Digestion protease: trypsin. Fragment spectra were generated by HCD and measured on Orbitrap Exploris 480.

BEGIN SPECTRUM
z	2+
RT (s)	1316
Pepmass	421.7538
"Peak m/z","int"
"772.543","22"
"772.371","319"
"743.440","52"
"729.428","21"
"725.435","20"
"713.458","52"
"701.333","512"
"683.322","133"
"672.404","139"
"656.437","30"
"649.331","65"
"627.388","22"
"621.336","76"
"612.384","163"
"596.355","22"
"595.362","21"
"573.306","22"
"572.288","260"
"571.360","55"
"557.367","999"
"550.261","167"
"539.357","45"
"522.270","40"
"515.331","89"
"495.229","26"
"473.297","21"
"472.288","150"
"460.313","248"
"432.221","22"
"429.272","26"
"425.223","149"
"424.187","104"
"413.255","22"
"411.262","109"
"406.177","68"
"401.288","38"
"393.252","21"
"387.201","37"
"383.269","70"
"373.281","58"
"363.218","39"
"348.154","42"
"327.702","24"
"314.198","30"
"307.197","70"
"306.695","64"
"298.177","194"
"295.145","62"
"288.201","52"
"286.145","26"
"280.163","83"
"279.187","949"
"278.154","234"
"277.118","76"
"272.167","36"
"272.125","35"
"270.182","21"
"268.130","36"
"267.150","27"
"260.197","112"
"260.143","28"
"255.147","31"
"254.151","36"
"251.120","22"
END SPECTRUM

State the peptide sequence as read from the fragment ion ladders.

The precursor sits at m/z 421.7538 with charge 2+, so the neutral mass is 841.493 Da.

y ladder, read from the C-terminal end, beginning with water plus a proton (19.018):
y2 260.197: +241.179 = a gap consistent with K + L/I
y3 373.281: +113.084 = L/I
y4 460.313: +87.032 = S
y5 557.367: +97.054 = P
y6 656.437: +99.070 = V
y7 713.458: +57.021 = G
Delta (MH+ - last y): 129.04 = E

Sequence with mass gaps: EGVPSL<241.179>. Any L could be I.

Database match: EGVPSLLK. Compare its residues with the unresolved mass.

241.179: LK, 241.179 by calculation
The whole peptide comes to 841.491 Da, against 841.493 measured.

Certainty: 99%
Fragment ions: 254.15 -> int(GVP) | 260.20 -> y2 | 268.13 -> b3-H2O | 270.18 -> y5-H2O++ | 279.19 -> y5++ | 298.18 -> int(PSL) | 373.28 -> y3 | 411.26 -> int(PSLL) | 460.31 -> y4 | 539.36 -> y5-H2O | 557.37 -> y5 | 656.44 -> y6 | 713.46 -> y7
Probably mixed in: ERTYVPNLLR, 3+, precursor 420.91. Ions: 288.20 -> y2 | 387.20 -> b3 | 401.29 -> y3 | 515.33 -> y4 | 550.26 -> b4 | 612.38 -> y5 | 649.33 -> b5